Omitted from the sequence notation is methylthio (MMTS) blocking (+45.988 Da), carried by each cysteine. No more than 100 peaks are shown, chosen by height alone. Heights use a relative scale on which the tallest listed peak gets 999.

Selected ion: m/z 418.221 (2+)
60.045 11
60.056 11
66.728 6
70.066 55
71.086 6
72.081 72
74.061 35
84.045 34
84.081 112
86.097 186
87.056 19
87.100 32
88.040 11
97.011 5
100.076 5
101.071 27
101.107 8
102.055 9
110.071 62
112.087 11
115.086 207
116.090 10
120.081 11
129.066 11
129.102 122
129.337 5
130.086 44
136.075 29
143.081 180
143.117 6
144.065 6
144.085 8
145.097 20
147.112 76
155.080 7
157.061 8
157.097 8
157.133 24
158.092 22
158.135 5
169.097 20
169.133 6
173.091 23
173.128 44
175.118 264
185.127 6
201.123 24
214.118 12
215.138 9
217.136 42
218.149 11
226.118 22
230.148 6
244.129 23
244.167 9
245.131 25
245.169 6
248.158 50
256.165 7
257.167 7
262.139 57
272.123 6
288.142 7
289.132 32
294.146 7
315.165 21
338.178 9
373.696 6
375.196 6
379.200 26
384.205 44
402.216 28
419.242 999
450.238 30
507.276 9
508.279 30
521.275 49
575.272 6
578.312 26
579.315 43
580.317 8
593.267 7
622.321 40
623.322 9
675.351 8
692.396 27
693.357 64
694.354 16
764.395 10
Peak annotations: 147.112: y1 +K | 248.158: y2 +T | 379.200: y3 +M | 450.238: y4 +A | 521.275: y5 +A | 622.321: y6 +T | 693.357: y7 +A | 764.395: y8 +A | 143.081: b2 +AA | 214.118: b3 +A | 315.165: b4 +T | 129.102: y1-H2O | 130.086: y1-NH3 | 230.148: y2-H2O | 675.351: y7-H2O | 338.178: y7-H2O^2+ | 373.696: y8-H2O^2+ | 115.086: a2 | 226.118: internal AAT-H2O | 244.129: internal AAT | 74.061: immonium T | 84.081: immonium K-NH3 | 101.107: immonium K | 116.090: a2 isotope | 144.085: b2 isotope | 623.322: y6 isotope | 694.354: y7 isotope
Top candidate: AAATAAMTK (prob. 99%)
Mods: none
Chemical formula: C34H62N10O12S
Calculated mass: 834.4269 Da
Matched intensity: 32%
Bonds covered: 8 of 8
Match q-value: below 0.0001
Source protein: Elongation factor 3A (YEF3, P16521)
Protein positions: 188-196
Taxon: Saccharomyces cerevisiae
Measured neutral mass: 834.427 Da

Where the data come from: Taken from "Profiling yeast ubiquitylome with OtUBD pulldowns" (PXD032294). The specimen is from Saccharomyces cerevisiae. Recorded for this sample: material: whole cell lysate, affinity pulldown eluate; medium: YPD; time: mid-exponential phase. Digest: trypsin. Spectrometer: Q Exactive.